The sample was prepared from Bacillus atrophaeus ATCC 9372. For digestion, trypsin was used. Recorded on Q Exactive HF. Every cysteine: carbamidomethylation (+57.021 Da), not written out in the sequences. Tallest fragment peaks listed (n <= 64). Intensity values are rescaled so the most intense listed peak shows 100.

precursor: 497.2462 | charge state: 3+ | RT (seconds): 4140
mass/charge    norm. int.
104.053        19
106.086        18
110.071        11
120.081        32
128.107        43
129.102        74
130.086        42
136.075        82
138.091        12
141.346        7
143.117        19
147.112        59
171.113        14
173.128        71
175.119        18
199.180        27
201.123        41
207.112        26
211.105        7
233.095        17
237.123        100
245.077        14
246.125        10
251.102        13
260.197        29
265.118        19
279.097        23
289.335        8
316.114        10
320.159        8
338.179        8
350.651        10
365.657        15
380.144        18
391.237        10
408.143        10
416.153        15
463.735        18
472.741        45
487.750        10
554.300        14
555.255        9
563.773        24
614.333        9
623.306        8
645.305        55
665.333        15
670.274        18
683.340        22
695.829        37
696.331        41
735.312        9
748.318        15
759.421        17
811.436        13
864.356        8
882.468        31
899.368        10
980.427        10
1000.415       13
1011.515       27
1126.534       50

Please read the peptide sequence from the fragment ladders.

The precursor ion at m/z 497.2462 carries charge 3+, so its neutral mass is 1488.717 Da.

y ladder from the C-terminus, baseline water + proton = 19.018:
y1 147.112: +128.094 = K
y2 260.197: +113.085 = L/I
y3 391.237: +131.040 = M
y4 554.300: +163.063 = Y
y5 683.340: +129.040 = E
y6 811.436: +128.096 = K
y7 882.468: +71.032 = A
y8 1011.515: +129.047 = E
y9 1126.534: +115.019 = D
Last y ion to whole peptide (MH+): 363.19 = a gap, left open

So far the sequence reads [363.19 Da]DEAKEYMLK, with masses in place of the unread parts. Mass does not tell L from I, so L stands for either.

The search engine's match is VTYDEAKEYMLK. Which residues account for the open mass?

VTY weighs 363.179, for the gap of 363.19.
The whole peptide comes to 1488.717 Da, against 1488.717 measured.

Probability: 0.99
Fragment matches:
- M immonium, 104.053
- y1-H2O+, 129.102
- y1-NH3+, 130.086
- Y immonium, 136.075
- y1+, 147.112
- a2+, 173.128
- b2+, 201.123
- internal-TY-CO, 237.123
- internal-DE, 245.077
- internal-YD-CO, 251.102
- y2+, 260.197
- internal-TY, 265.118
- internal-YD, 279.097
- internal-DEA, 316.114
- internal-TYD, 380.144
- y3+, 391.237
- y4+, 554.300
- y9-NH3++, 555.255
- y9++, 563.773
- y10++, 645.305
- y5-H2O+, 665.333
- y5+, 683.340
- y11++, 695.829
- y11++ iso1, 696.331
- y6+, 811.436
- y7+, 882.468
- y8+, 1011.515
- y9+, 1126.534